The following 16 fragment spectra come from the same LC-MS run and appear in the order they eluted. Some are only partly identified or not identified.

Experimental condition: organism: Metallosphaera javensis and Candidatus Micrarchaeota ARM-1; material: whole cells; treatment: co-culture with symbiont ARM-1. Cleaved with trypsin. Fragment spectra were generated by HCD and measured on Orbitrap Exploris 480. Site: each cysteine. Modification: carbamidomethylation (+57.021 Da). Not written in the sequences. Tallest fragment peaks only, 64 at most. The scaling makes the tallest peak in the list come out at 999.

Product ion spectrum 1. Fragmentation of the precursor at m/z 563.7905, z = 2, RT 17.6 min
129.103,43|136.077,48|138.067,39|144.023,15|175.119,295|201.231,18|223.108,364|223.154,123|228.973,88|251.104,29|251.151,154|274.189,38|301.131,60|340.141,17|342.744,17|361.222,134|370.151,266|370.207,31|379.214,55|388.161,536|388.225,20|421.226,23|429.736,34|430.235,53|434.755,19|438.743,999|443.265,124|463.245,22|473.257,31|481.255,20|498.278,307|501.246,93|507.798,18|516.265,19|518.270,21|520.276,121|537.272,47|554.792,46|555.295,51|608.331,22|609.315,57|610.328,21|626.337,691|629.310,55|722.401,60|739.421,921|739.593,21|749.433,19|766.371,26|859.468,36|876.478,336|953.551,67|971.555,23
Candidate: unassigned
Observed mass: 1125.566 Da

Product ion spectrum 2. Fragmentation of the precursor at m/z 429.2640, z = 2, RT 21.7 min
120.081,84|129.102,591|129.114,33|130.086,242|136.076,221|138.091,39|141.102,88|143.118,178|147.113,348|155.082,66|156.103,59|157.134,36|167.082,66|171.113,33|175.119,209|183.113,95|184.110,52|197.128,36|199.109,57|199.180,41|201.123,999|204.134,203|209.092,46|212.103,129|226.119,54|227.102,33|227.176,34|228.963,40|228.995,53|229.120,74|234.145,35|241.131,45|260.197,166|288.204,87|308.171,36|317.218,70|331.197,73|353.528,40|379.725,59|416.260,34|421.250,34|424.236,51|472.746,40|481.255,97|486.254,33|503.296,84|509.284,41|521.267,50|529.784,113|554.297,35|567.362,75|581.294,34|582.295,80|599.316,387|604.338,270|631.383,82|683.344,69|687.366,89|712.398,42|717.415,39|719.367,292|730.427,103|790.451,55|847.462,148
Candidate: unknown
Observed mass: 856.513 Da

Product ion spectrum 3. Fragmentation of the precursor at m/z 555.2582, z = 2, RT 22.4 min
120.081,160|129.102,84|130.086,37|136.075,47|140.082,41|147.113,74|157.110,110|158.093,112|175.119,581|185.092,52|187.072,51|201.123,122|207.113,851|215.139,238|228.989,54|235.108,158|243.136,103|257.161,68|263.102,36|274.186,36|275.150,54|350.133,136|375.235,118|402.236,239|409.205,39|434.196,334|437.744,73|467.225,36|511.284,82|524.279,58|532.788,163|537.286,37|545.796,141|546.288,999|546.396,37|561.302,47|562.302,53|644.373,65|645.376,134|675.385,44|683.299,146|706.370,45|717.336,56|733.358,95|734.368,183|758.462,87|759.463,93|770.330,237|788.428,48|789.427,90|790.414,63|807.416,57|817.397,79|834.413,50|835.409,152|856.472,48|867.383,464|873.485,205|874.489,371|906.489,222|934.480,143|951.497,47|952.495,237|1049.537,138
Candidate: LEPSSEYER
Estimated confidence: good, 85%
Precursor error: -1.6 ppm
Matched intensity: 26%
Backbone bonds with an ion: 5 of 8
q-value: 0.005
Observed mass: 1108.502 Da
Order not shown by the fragments: L1-E2, S5-E6, Y7-E8
Fragment assignments: 136.08 Imm-Y, 157.11 y(1)-H2O, 158.09 y(1)-NH3, 175.12 y(1), 215.14 a(2), 243.14 b(2), 409.21 b(4)-H2O, 434.20 y(7)^2+, 467.23 y(3), 683.30 y(5), 770.33 y(6), 867.38 y(7)

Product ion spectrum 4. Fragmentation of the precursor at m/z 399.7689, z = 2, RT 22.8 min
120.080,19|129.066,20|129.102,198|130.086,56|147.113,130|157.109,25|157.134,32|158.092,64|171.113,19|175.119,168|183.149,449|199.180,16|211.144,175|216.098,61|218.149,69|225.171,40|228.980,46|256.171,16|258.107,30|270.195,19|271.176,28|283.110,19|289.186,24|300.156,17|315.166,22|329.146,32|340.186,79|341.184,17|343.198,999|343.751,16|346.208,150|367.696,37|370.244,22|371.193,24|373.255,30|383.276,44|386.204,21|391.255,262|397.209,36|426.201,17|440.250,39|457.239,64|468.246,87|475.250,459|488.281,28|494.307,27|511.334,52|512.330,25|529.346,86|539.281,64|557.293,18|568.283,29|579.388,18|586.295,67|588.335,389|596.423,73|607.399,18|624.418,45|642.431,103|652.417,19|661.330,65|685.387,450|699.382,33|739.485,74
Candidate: unidentified
Observed mass: 797.523 Da

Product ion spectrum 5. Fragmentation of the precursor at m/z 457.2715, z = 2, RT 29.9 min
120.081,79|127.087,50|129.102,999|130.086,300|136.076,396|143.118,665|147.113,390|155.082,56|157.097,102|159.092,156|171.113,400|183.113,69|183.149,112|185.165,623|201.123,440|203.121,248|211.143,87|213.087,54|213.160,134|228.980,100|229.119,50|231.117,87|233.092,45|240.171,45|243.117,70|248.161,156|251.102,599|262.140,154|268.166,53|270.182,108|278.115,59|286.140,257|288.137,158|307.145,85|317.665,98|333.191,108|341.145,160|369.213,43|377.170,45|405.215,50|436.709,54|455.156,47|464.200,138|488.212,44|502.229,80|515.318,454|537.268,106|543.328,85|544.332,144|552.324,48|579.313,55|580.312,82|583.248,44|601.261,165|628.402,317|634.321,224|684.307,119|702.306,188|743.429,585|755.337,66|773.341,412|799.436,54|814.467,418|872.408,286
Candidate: VADIGPITK
Estimated confidence: good, 95%
Precursor error: +0.5 ppm
Matched intensity: 42%
Backbone bonds with an ion: 6 of 8
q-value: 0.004
Observed mass: 912.528 Da
Order not shown by the fragments: G5-I7
Fragment assignments: 129.10 y(1)-H2O, 130.09 y(1)-NH3, 143.12 a(2), 147.11 y(1), 171.11 b(2), 248.16 y(2), 268.17 IGP internal, 286.14 b(3), 369.21 GPIT internal, 515.32 y(5), 628.40 y(6), 743.43 y(7), 814.47 y(8)

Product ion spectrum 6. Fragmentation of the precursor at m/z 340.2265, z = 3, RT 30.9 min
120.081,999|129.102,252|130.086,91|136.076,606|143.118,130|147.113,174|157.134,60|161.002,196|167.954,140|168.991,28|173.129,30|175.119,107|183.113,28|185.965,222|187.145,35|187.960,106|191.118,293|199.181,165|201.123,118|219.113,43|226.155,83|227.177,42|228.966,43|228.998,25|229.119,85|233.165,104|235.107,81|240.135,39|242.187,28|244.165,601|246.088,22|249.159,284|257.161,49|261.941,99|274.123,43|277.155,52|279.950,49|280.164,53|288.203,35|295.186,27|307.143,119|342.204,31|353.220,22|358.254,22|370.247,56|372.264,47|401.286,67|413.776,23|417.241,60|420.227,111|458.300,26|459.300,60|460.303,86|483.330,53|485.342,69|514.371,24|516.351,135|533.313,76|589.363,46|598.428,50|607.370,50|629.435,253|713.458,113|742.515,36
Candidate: no peptide assigned
Observed mass: 1017.658 Da

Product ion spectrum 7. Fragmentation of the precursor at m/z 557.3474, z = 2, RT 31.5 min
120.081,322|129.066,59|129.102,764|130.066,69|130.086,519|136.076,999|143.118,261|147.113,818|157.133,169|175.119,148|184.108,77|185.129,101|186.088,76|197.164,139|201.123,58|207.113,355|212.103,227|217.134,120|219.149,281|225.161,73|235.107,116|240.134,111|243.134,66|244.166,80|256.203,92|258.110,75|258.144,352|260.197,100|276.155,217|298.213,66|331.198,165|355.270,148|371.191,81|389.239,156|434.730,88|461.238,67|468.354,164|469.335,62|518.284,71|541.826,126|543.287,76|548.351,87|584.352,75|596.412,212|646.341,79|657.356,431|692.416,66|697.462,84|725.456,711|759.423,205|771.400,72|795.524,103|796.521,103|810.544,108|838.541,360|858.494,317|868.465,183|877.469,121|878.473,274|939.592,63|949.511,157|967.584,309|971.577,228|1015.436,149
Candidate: no confident match
Observed mass: 1112.680 Da

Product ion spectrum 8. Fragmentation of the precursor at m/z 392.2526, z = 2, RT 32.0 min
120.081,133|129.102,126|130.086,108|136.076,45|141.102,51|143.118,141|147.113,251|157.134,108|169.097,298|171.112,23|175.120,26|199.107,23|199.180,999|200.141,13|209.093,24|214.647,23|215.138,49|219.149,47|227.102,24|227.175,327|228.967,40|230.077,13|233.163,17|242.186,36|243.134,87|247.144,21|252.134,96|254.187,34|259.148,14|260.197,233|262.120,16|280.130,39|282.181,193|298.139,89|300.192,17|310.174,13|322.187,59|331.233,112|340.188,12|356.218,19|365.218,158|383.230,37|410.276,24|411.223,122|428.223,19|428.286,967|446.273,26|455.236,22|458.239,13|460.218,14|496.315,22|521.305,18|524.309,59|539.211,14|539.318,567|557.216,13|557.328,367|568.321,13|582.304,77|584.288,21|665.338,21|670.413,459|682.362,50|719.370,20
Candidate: LLEPAIK
Estimated confidence: good, 95%
Precursor error: +0.6 ppm
Matched intensity: 80%
Backbone bonds with an ion: 6 of 6
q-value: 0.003
Observed mass: 782.491 Da
Order not shown by the fragments: none
Fragment assignments: 129.10 y(1)-H2O, 130.09 y(1)-NH3, 141.10 PA-CO internal, 147.11 y(1), 169.10 PA internal, 199.11 EP-CO internal, 199.18 a(2), 209.09 EP-H2O internal, 214.65 y(4)^2+, 215.14 LE-CO internal, 227.10 EP internal, 227.18 b(2), 242.19 y(2)-H2O, 243.13 LE internal, 260.20 y(2), 280.13 EPA-H2O internal, 282.18 PAI internal, 298.14 EPA internal, 331.23 y(3), 340.19 LEP internal, 356.22 b(3), 410.28 y(4)-H2O, 411.22 LEPA internal, 428.29 y(4), 496.32 a(5), 524.31 b(5), 539.32 y(5)-H2O, 557.33 y(5), 670.41 y(6)

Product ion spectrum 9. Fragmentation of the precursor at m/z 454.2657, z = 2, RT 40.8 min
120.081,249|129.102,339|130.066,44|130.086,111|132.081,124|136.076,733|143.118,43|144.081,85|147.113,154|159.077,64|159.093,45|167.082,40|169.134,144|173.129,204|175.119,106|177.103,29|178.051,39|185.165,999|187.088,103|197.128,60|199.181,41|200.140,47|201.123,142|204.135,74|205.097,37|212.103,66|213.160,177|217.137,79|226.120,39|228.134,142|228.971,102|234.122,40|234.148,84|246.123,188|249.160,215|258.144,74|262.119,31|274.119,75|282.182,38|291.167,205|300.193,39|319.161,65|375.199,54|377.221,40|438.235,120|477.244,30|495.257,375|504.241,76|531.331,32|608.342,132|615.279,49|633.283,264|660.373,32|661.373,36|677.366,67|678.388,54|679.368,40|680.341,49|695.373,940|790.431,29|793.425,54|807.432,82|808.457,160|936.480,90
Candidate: VLSVFNTK
Estimated confidence: fair, 80%
Observed mass: 906.517 Da
Fragment assignments: 120.08 Imm-F, 129.10 y(1)-H2O, 130.09 y(1)-NH3, 147.11 y(1), 185.17 a(2), 213.16 b(2), 282.18 b(3)-H2O, 300.19 b(3), 608.34 y(5), 660.37 b(6), 677.37 y(6)-H2O, 695.37 y(6), 808.46 y(7)

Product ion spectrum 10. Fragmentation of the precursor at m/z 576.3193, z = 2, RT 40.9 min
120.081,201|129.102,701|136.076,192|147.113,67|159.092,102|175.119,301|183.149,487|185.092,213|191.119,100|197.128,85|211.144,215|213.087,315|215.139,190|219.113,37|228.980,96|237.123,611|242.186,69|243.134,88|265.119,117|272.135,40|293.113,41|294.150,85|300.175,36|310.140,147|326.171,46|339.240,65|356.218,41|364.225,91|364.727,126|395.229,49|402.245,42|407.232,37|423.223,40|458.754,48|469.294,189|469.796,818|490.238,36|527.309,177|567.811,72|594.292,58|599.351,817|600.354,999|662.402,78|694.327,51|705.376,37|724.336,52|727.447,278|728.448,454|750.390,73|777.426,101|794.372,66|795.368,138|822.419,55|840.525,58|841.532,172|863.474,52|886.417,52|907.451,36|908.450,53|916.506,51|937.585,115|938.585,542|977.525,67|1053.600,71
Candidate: unidentified
Observed mass: 1150.624 Da

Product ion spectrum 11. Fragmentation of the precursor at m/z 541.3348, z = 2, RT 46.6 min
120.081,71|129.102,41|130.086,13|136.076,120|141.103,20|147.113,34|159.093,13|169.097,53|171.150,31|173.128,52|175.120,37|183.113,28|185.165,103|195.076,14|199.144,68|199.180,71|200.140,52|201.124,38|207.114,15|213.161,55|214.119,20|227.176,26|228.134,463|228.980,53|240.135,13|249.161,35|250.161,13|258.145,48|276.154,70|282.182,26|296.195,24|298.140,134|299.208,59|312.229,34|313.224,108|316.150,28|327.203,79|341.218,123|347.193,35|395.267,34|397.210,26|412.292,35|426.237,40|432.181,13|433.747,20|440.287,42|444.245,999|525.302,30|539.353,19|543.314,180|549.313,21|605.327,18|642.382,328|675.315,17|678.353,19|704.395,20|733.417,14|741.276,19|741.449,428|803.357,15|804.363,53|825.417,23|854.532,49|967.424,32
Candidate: GGLIVVVPAEK
Estimated confidence: firm, 99%
Precursor error: +0.7 ppm
Matched intensity: 79%
Backbone bonds with an ion: 8 of 10
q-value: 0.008
Observed mass: 1080.655 Da
Order not shown by the fragments: G1-L3
Fragment assignments: 129.10 y(1)-H2O, 130.09 y(1)-NH3, 141.10 PA-CO internal, 147.11 y(1), 169.10 PA internal, 171.15 VV-CO internal, 185.17 IV-CO internal, 199.14 VV internal, 199.18 LI-CO internal, 200.14 a(3), 213.16 IV internal, 227.18 LI internal, 228.13 b(3), 258.15 y(2)-H2O, 276.15 y(2), 296.20 VVP internal, 298.14 PAE internal, 312.23 IVV internal, 313.22 a(4), 341.22 b(4), 347.19 y(3), 395.27 VVVP internal, 397.21 VPAE internal, 412.29 a(5), 426.24 y(4)-H2O, 440.29 b(5), 444.25 y(4), 525.30 y(5)-H2O, 539.35 b(6), 543.31 y(5), 642.38 y(6), 741.45 y(7), 854.53 y(8)

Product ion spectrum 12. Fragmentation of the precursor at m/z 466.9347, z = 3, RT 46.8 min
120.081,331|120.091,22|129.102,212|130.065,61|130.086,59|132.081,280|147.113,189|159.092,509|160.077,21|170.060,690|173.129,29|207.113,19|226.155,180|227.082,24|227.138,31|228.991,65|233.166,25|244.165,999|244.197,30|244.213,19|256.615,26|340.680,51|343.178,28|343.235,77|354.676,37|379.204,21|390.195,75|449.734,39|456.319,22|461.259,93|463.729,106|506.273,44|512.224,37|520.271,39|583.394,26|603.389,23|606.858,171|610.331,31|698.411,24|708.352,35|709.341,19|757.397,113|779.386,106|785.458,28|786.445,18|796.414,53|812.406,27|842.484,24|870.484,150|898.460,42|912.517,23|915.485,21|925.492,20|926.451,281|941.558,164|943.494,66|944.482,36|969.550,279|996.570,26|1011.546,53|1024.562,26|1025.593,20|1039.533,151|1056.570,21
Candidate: WGERPVAFIVPK
Estimated confidence: good, 95%
Precursor error: +0.2 ppm
Matched intensity: 59%
Backbone bonds with an ion: 6 of 11
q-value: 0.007
Observed mass: 1397.782 Da
Order not shown by the fragments: G2-A7
Fragment assignments: 120.08 Imm-F, 129.10 y(1)-H2O, 130.09 y(1)-NH3, 147.11 y(1), 159.09 Imm-W, 226.16 y(2)-H2O, 227.14 y(2)-NH3, 244.17 y(2), 256.62 b(4)-NH3^2+, 343.24 y(3), 354.68 b(6)-NH3^2+, 390.20 b(7)-NH3^2+, 456.32 y(4), 461.26 p-NH3^3+, 463.73 b(8)-NH3^2+, 512.22 b(4)-NH3, 520.27 b(9)-NH3^2+, 603.39 y(5), 606.86 y(11)^2+, 708.35 b(6)-NH3, 779.39 b(7)-NH3, 796.41 b(7), 926.45 b(8)-NH3, 1039.53 b(9)-NH3, 1056.57 b(9)

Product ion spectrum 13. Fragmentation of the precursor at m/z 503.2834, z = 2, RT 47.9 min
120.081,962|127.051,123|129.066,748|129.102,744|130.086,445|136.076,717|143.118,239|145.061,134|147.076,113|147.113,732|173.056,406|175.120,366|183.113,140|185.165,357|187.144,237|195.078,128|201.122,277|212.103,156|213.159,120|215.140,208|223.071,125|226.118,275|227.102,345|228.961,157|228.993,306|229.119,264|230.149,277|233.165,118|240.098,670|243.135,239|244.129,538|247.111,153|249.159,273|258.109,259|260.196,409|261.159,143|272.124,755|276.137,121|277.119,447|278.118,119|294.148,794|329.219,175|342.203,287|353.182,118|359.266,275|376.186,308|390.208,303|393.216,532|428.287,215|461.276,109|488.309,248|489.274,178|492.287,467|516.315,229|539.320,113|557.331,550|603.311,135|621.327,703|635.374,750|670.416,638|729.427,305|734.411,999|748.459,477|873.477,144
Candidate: EQLFEVIK
Estimated confidence: good, 95%
Precursor error: -2.0 ppm
Matched intensity: 31%
Backbone bonds with an ion: 6 of 7
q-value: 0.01
Observed mass: 1004.552 Da
Order not shown by the fragments: E1-Q2
Fragment assignments: 120.08 Imm-F, 129.10 y(1)-H2O, 130.09 y(1)-NH3, 147.11 y(1), 240.10 b(2)-H2O, 258.11 b(2), 260.20 y(2), 342.20 EVI internal, 353.18 b(3)-H2O, 359.27 y(3), 376.19 FEV internal, 488.31 y(4), 489.27 LFEV internal, 635.37 y(5), 748.46 y(6)

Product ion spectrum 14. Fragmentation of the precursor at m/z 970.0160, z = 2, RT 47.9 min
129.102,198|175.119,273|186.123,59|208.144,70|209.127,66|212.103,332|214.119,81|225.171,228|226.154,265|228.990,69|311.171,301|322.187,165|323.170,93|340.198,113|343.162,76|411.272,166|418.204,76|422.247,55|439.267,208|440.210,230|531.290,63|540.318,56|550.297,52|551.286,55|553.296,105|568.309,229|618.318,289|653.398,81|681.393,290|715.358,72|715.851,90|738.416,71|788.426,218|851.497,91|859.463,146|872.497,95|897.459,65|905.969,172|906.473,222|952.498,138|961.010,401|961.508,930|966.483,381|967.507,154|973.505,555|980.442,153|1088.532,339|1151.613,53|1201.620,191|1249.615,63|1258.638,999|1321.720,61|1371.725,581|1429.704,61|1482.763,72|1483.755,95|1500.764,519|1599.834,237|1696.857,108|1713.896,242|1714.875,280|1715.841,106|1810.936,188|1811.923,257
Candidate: KPNVDLNLDAAGIELNDK
Estimated confidence: fair, 75%
Observed mass: 1938.017 Da
Fragment assignments: 129.10 y(1)-H2O, 208.14 b(2)-H2O, 209.13 b(2)-NH3, 226.15 b(2), 311.17 PNV internal, 322.19 b(3)-H2O, 323.17 b(3)-NH3, 340.20 b(3), 343.16 DLN internal, 411.27 a(4), 422.25 b(4)-NH3, 439.27 b(4), 618.32 y(5), 788.43 y(7), 859.46 y(8), 897.46 y(17)-NH3^2+, 905.97 y(17)^2+, 906.47 y(17)^2+ isotope, 961.01 p-H2O^2+, 961.51 p-NH3^2+, 1151.61 b(11), 1321.72 b(13), 1482.76 y(14)-H2O, 1483.76 y(14)-NH3, 1500.76 y(14), 1599.83 y(15), 1696.86 y(16)-NH3, 1713.90 y(16), 1810.94 y(17)

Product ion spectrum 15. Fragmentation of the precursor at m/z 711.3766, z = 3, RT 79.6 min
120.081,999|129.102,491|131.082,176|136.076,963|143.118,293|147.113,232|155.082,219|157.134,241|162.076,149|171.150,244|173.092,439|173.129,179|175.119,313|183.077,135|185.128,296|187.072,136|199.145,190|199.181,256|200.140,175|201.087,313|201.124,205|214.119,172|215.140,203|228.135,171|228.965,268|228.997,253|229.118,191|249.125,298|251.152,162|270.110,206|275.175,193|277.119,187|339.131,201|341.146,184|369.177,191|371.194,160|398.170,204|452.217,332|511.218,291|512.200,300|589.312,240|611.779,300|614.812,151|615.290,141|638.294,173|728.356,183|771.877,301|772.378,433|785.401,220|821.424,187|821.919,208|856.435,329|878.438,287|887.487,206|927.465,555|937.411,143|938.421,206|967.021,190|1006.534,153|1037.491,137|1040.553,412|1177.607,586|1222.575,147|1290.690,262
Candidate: unidentified
Observed mass: 2131.108 Da

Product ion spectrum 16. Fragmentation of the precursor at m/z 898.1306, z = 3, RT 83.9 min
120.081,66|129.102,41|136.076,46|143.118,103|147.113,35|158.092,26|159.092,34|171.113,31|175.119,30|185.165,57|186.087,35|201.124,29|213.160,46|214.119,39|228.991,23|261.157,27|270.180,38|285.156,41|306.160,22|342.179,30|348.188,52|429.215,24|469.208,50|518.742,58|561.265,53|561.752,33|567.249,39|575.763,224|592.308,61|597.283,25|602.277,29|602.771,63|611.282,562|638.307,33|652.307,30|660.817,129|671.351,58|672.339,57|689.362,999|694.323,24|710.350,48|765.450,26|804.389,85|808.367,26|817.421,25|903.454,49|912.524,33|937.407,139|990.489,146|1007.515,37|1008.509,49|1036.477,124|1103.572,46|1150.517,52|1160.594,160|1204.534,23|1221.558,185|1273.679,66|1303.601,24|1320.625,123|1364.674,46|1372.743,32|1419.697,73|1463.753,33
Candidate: none found
Observed mass: 2691.370 Da